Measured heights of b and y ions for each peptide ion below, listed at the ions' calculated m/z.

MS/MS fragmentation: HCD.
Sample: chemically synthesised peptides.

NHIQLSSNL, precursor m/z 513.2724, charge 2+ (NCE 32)
132.102 44.56 y1
246.145 11.58 y2
247.130 10.55 b4++
252.109 73.29 b2
347.188 14.65 b6++
365.193 93.90 b3
493.252 100.00 b4
606.336 84.23 b5
693.368 23.35 b6
780.400 12.66 b7
894.443 20.40 b8

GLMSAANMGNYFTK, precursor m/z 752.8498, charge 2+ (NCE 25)
147.113 16.99 y1
171.113 10.25 b2
248.160 18.80 y2
302.153 7.60 b3
389.185 10.37 b4
395.229 18.33 y3
460.222 7.17 b5
531.260 10.04 b6
558.292 6.90 y4
602.277 5.90 y11++
667.797 26.73 y12++
729.357 67.24 y6
776.343 6.71 b8
860.397 37.06 y7
974.440 86.08 y8
1045.477 100.00 y9
1116.514 54.79 y10
1203.546 72.80 y11
1334.587 6.70 y12

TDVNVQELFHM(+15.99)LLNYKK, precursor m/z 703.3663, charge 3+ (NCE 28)
147.113 12.83 y1
217.082 56.84 b2
275.208 5.68 y2
316.150 13.02 b3
430.193 15.41 b4
438.271 6.55 y3
529.262 12.43 b5
531.792 7.84 y8++
552.314 7.70 y4
605.326 7.86 y9++
657.320 4.92 b6
661.868 12.81 y10++
665.398 3.47 y5
726.389 20.92 y11++
778.482 3.66 y6
790.419 45.02 y12++
839.953 49.95 y13++
896.974 100.00 y14++
925.518 8.39 y7
946.509 68.90 y15++
1004.022 14.27 y16++
1062.576 7.78 y8
1209.645 6.79 y9

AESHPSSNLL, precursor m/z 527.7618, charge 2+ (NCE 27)
132.102 33.20 y1
201.087 6.44 b2
245.186 11.90 y2
288.119 0.59 b3
405.672 12.95 b8++
425.178 9.62 b4
462.215 15.92 b9++
522.231 0.70 b5
533.293 0.30 y5
609.263 2.31 b6
630.346 3.14 y6
696.295 4.94 b7
810.338 100.00 b8
854.437 4.07 y8
923.422 54.30 b9

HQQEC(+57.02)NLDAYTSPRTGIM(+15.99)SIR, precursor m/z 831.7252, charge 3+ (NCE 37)
175.119 58.54 y1
266.125 100.00 b2
288.203 9.97 y2
375.235 11.26 y3
394.183 18.97 b3
523.226 19.68 b4
734.882 55.62 y13++
792.396 16.77 y14++
848.938 16.85 y15++
985.975 16.96 y17++
1025.411 16.99 b8
1050.496 11.15 y18++
1096.448 17.25 b9
1114.525 25.66 y19++
1178.555 12.79 y20++

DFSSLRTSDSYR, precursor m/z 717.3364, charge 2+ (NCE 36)
175.119 47.39 y1
263.103 25.83 b2
338.182 4.82 y2
350.135 6.56 b3
425.214 97.22 y3
437.167 1.35 b4
442.715 2.20 y7++
499.257 2.95 y8++
540.241 4.70 y4
542.773 3.64 y9++
550.251 1.25 b5
586.289 5.38 y10++
627.273 12.47 y5
659.823 100.00 y11++
706.352 6.17 b6
728.321 33.50 y6
807.400 1.94 b7
894.432 18.64 b8
1009.458 53.61 b9
1096.491 11.50 b10
1259.554 4.57 b11

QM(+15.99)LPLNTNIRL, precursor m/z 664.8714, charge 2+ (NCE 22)
276.101 24.00 b2
288.203 16.03 y2
389.185 28.66 b3
401.287 6.59 y3
470.782 85.89 y8++
515.330 8.65 y4
527.324 14.09 y9++
599.322 8.95 b5
599.324 8.95 b10++
616.378 18.09 y5
730.421 22.80 y6
843.505 5.93 y7
940.557 100.00 y8
1053.641 24.68 y9